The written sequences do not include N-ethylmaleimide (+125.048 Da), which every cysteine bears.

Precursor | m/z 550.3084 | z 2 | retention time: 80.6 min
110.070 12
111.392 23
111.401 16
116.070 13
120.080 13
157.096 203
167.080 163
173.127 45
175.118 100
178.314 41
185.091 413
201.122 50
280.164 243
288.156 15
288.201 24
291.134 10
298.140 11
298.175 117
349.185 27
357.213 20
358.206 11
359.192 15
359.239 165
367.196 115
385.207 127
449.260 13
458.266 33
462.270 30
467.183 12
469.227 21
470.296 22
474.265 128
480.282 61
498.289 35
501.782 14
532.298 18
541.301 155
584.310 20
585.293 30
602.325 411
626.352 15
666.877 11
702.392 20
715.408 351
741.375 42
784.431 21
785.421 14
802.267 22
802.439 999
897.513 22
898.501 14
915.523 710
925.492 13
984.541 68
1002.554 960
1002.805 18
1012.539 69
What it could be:
#1 PSLSIQDALR	near certain, 99%
Modified residues: none
Molecular formula: C47H82N14O16
Theoretical neutral mass: 1098.6033 Da
Precursor mass error: -1.0 ppm
Matched intensity: 94%
Bonds covered: 9 of 9
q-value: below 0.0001
Fragment assignments: 175.12 -> y1 | 288.20 -> y2 | 359.24 -> y3 | 474.27 -> y4 | 602.33 -> y5 | 715.41 -> y6 | 358.21 -> y6^2+ | 802.44 -> y7 | 915.52 -> y8 | 458.27 -> y8^2+ | 1002.55 -> y9 | 501.78 -> y9^2+ | 185.09 -> b2 | 298.18 -> b3 | 385.21 -> b4 | 498.29 -> b5 | 626.35 -> b6 | 741.38 -> b7 | 925.49 -> b9 | 584.31 -> y5-H2O | 585.29 -> y5-NH3 | 784.43 -> y7-H2O | 785.42 -> y7-NH3 | 897.51 -> y8-H2O | 898.50 -> y8-NH3 | 449.26 -> y8-H2O^2+ | 984.54 -> y9-H2O | 167.08 -> b2-H2O | 280.16 -> b3-H2O | 367.20 -> b4-H2O | 480.28 -> b5-H2O | 157.10 -> a2 | 357.21 -> a4 | 470.30 -> a5 | 541.30 -> precursor-H2O^2+ | 173.13 -> SL-CO internal | 201.12 -> SL internal | 288.16 -> SLS internal

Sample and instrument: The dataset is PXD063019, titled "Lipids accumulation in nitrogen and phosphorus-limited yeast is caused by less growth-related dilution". Species listed for the study: Yarrowia lipolytica and Rhodotorula toruloides. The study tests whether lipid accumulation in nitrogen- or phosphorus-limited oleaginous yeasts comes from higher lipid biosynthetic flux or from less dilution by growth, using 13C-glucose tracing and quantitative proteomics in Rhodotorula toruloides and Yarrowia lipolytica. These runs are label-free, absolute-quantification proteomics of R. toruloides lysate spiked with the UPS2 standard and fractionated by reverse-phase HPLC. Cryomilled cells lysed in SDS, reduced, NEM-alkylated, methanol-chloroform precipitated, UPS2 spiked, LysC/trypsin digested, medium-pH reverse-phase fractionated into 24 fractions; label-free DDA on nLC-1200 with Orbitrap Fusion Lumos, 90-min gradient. Experimental condition: strain: IFO0880; material: cells; method: label-free data-dependent acquisition, Orbitrap Fusion Lumos. Protein digestion was performed with trypsin. Which fragmentation method? HCD.